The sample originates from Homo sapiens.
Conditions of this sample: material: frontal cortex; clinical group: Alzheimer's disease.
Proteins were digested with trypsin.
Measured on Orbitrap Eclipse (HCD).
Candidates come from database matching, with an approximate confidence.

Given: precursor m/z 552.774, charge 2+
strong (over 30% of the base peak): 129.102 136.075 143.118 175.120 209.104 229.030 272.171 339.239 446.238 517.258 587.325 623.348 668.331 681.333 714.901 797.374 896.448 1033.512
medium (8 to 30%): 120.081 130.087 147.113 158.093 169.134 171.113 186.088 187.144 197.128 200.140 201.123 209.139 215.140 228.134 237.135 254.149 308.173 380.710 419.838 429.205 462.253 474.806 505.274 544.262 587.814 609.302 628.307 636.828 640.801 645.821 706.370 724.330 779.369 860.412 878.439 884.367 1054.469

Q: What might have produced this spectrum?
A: {"AHVEYSTAAR": 0.99}

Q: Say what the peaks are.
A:
175.12 → y1
505.27 → y5
668.33 → y6
797.37 → y7
896.45 → y8
1033.51 → y9
517.26 → y9++
209.10 → b2
308.17 → b3
158.09 → y1-NH3
779.37 → y7-H2O
878.44 → y8-H2O
544.26 → parent-NH3++
136.08 → Imm-Y

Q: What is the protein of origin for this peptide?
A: Elongation factor Tu, mitochondrial (TUFM, P49411), residues 114 to 123.

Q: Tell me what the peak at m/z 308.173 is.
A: The ion b3 accounts for m/z 308.173: the first 3 residues (AHV), charge 1+.

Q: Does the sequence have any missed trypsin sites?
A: Missed sites: 0.